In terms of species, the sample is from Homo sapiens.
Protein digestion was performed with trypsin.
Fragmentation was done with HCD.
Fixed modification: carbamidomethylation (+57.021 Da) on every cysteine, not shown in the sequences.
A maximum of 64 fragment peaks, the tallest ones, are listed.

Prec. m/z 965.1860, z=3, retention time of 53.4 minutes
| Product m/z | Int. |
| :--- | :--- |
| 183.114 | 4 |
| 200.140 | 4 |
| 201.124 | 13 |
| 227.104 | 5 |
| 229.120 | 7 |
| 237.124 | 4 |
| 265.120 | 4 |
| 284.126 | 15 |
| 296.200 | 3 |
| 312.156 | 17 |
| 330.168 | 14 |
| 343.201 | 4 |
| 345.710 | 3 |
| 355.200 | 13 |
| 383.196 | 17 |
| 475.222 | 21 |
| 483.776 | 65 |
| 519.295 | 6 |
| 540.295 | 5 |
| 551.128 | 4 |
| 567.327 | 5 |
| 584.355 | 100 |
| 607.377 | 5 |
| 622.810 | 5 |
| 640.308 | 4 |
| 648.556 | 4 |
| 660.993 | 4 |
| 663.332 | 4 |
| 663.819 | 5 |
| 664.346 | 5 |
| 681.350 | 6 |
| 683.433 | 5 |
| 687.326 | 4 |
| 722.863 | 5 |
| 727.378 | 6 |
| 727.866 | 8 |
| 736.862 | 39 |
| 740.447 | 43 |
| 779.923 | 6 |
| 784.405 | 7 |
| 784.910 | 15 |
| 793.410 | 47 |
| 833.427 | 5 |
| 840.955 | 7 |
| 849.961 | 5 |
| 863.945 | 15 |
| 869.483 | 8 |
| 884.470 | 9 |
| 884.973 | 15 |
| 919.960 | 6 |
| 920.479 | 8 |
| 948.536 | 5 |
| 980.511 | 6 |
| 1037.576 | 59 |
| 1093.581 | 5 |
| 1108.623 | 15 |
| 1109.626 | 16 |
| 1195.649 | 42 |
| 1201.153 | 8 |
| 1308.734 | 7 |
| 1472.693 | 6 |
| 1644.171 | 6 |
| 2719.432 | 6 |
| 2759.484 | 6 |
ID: N(deam)LTYFGVVHGPSAQLLSAAPEGVPLAQR
Conf.: 99%
PTMs: deamidation on N1
Formula: C131H205N35O39
Neutral mass: 2892.536 Da
Stretches of unproven order: N1-L2, G6-Q14, P24-Q27
Matched peaks:
201.124: a2
227.104: internal PE
229.120: b2
237.124: internal TY-CO
265.120: internal TY
284.126: internal PEG
312.156: b3-H2O
330.168: b3
343.201: internal LSAA
383.196: internal PEGV
475.222: b4-H2O
483.776: y9++
519.295: y10++
567.327: y5-NH3
584.355: y5
640.308: b5
683.433: y6
727.866: b14-H2O++
736.862: b14++
740.447: y7
784.405: b15-H2O++
793.410: b15++
840.955: b16-H2O++
849.961: b16++
869.483: y8
884.470: b17-H2O++
884.973: b17-H2O++ isotope
920.479: b18-NH3++
948.536: y9-H2O
1037.576: y10
1108.623: y11
1109.626: y11 isotope
1195.649: y12
1201.153: y24++
1308.734: y13
2719.432: b27